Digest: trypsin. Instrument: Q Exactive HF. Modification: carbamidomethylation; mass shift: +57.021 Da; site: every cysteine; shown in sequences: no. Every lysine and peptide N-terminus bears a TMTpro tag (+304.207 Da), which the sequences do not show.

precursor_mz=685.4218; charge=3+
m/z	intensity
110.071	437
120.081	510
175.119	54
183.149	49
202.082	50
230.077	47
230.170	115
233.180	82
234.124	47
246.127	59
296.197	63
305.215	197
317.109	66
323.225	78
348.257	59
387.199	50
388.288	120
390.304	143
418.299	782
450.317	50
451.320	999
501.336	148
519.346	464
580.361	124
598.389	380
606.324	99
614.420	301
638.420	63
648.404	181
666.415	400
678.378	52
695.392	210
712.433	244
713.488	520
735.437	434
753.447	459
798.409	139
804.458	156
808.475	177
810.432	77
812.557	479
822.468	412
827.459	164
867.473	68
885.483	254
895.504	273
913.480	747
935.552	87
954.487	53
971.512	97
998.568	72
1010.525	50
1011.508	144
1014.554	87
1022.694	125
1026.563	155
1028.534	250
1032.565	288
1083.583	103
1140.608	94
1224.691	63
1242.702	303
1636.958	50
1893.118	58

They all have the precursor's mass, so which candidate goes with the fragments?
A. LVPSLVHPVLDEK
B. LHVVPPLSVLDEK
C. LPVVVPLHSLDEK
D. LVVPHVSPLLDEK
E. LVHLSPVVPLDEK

The answer is C. Ion matches (b and y): 7 for A, 6 for B, 13 for C, 7 for D and 6 for E.

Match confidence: confident
Explained peaks: imm. H 110.07, int PVV 296.20, cleaved tag 305.22, a1 390.30, b1 418.30, y1 451.32, y2 580.36, b3 614.42, y3 695.39, b4 713.49, y4 808.48, b5 812.56, y5 895.50, y6-H2O 1014.55, b7 1022.69, y6 1032.57, y8-H2O 1224.69, y8 1242.70, y12 1636.96